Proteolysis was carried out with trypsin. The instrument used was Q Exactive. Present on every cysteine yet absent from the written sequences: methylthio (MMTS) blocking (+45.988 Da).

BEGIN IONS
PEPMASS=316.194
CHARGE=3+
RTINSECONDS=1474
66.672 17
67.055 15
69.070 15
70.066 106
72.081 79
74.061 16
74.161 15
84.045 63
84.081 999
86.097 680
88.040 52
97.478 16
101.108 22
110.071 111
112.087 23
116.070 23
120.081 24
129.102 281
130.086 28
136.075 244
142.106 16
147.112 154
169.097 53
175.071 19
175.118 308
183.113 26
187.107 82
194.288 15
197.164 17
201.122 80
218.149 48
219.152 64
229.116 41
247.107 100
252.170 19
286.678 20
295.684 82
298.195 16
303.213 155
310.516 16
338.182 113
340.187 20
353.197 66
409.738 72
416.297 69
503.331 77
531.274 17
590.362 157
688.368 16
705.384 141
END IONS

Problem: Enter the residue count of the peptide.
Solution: 8 amino acid residues.

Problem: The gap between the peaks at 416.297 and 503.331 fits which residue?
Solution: The two peaks differ by 87.034; this matches serine (S), residue mass 87.032.

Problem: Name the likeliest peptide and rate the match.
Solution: KLDSSIKR
Probability: 90%
Could also be: IKDSSIKR, 5%

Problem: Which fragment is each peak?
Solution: 84.081 = imm. K-NH3, 86.097 = imm. L/I, 88.040 = imm. D, 101.108 = a_1, 112.087 = imm. R-NH3, 175.118 = y_1, 252.170 = y_4++, 286.678 = y_5-H2O++, 295.684 = y_5++, 303.213 = y_2, 310.516 = precursor-NH3+++, 340.187 = b_3-NH3, 353.197 = y_6++, 409.738 = y_7++, 416.297 = y_3, 503.331 = y_4, 531.274 = b_5, 590.362 = y_5, 688.368 = y_6-NH3, 705.384 = y_6

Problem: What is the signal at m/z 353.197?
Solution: Ion: y_6++. m/z: 353.197. Corresponds to the last 6 residues (DSSIKR), charge 2+.